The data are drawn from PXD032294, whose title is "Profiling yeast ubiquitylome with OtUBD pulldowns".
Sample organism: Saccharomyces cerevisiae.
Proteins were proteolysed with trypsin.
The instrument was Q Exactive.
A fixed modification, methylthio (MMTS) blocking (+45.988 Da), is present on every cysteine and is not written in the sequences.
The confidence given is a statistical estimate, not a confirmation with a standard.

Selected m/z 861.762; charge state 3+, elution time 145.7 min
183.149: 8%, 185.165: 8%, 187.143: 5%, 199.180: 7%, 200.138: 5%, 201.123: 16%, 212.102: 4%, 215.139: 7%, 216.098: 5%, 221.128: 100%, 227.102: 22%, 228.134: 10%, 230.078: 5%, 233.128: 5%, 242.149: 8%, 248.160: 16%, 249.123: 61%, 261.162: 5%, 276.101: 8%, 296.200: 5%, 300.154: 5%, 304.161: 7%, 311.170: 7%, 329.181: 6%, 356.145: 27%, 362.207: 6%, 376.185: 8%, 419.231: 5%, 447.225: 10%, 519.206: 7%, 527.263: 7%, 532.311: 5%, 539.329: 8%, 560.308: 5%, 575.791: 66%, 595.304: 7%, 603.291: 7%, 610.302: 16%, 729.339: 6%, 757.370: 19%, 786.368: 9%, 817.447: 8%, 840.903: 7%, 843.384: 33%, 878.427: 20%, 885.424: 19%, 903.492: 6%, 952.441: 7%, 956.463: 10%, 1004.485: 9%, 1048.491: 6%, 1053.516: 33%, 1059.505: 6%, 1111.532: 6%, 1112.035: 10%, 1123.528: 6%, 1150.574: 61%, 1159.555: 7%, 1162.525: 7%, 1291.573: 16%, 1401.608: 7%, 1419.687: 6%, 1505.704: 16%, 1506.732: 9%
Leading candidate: TFLSQLNVFNKENYQFSSSTTK [99%]
Chemical formula: C116H175N29O38; Share of listed intensity explained: 38%; Cleavages seen: 11 of 21; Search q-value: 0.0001; Neutral mass: 2582.264 Da; Residues the ladder does not order: T1-F2, S4-V8, F9-N10, S17-T20, T21-K22
Fragment ions: 221.13 a2 | 248.16 y2 | 249.12 b2 | 311.17 internal LSQ-H2O | 329.18 internal LSQ | 362.21 b3 | 610.30 y6 | 757.37 y7 | 840.90 y14++ | 885.42 y8 | 903.49 b8 | 1048.49 y9 | 1059.51 y18-NH3++ | 1111.53 y19++ | 1112.04 y19++ M+1 | 1159.56 b20-H2O++ | 1162.53 y10 | 1291.57 y11 | 1419.69 y12
Probable co-eluting peptide: LFDAIVTGVYPEEPPLGGGSSTSYK/3 at m/z 862.10, with 376.19 b3 | 447.23 b4 | 560.31 b5 | 729.34 y7 | 817.45 b8 | 843.38 y9 | 956.46 y10 | 1053.52 y11 | 1150.57 y12 | 1505.70 y15